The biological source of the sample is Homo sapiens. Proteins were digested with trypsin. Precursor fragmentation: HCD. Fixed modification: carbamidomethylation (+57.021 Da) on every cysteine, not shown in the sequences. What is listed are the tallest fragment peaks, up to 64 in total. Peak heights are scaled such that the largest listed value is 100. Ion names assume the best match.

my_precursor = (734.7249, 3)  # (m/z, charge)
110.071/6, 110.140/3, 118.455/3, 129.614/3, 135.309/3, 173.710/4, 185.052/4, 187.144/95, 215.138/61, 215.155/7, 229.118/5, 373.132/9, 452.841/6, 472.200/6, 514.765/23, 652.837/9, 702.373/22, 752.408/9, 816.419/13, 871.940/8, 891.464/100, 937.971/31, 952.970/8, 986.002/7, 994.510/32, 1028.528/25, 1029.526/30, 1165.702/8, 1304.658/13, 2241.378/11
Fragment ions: 891.46 = y8, 1028.53 = y9, 514.77 = y9^2+, 1304.66 = y11, 652.84 = y11^2+, 702.37 = y12^2+, 816.42 = y14^2+, 937.97 = y16^2+, 994.51 = y17^2+, 215.14 = b2, 871.94 = y15-17^2+, 986.00 = y17-17^2+, 187.14 = a2, 229.12 = internal-ID, 373.13 = internal-DQQ[Deamidated], 472.20 = internal-DQQ[Deamidated]V, 110.07 = imm H, 1029.53 = y9 isotope
Peptide: TLIDQQ[Deamidated]VVYIHPSSALFNR - 0.75; else TLIDQ[Deamidated]QVVYIHPSSALFNR - 0.15
These differ only in where the modification sits.
Protein match: ATP-dependent RNA helicase DHX8 (DHX8, Q14562)
Location: 1126-1144
Measured neutral mass: 2201.153 Da